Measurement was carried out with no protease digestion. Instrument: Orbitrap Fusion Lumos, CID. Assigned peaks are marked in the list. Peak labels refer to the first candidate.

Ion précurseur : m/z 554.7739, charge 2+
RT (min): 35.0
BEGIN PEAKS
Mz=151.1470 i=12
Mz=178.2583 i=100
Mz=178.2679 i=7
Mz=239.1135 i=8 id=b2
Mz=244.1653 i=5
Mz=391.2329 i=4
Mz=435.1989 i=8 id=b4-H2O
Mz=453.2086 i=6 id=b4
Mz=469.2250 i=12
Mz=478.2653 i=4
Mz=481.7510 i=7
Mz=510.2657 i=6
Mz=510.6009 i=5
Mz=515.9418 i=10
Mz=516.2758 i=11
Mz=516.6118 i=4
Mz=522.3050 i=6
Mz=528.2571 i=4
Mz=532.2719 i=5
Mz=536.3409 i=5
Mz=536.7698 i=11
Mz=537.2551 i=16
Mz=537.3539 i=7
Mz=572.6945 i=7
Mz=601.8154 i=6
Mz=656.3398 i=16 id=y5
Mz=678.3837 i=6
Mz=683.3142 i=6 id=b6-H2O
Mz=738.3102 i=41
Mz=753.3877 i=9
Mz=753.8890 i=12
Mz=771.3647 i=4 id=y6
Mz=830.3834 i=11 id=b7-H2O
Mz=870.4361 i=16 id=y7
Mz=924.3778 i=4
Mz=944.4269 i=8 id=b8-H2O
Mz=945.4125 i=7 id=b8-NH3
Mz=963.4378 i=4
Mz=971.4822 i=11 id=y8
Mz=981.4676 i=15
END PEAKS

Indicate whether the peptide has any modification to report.
None to report.

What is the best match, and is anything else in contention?
HTVDFTFNK - confident, 99%